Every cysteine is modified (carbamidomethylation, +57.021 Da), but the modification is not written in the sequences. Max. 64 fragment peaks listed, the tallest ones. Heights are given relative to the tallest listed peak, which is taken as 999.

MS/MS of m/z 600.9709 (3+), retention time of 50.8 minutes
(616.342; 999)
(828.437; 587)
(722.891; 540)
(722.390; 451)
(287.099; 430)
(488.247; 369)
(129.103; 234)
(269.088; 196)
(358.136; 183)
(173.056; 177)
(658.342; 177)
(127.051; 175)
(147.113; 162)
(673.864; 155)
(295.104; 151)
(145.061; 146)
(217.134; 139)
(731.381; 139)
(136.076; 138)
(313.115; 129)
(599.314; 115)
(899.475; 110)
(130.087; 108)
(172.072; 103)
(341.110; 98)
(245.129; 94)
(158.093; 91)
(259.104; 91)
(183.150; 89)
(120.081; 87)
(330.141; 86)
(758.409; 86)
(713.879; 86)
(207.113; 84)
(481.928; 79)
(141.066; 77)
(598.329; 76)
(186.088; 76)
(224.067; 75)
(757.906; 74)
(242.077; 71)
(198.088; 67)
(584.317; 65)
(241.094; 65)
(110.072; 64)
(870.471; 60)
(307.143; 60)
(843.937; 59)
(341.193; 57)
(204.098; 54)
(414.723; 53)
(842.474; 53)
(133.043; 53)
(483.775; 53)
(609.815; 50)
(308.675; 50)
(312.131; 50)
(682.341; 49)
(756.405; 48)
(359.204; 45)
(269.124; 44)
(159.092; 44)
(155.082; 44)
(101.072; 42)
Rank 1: N(+0.98)GNAPFAQRIDPSREK
Conf.: 0.65
Runners-up: NGN(+0.98)APFAQRIDPSREK [0.25]
Protein match: Cytochrome c oxidase assembly factor 3 homolog, mitochondrial (Coa3, Q9D2R6)
Measured neutral mass: 1799.891 Da
Identified fragments (first sequence): 101.072 (imm Q); 120.081 (imm F); 129.103 (y1-H2O); 130.087 (y1-NH3); 145.061 (a2); 147.113 (y1); 158.093 (int(NA-CO)); 172.072 (int(GN)); 173.056 (b2); 186.088 (int(NA)); 217.134 (int(PF-CO)); 245.129 (int(PF)); 259.104 (a3); 269.088 (b3-H2O); 287.099 (b3); 308.675 (y5 2+); 330.141 (a4); 341.110 (b4-NH3); 341.193 (int(PSR)); 358.136 (b4); 598.329 (y5-H2O); 599.314 (y5-NH3); 616.342 (y5); 673.864 (y11 2+); 713.879 (y12-NH3 2+); 722.390 (y12 2+); 722.891 (y12 2+ isotope); 757.906 (y13 2+); 758.409 (y13 2+ isotope)

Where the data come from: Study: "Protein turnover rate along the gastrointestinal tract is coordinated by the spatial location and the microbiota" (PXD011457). The sample was taken from Mus musculus. Sample details: fraction: SAX fraction pH 11. enzyme=trypsin. The fragmentation method was HCD.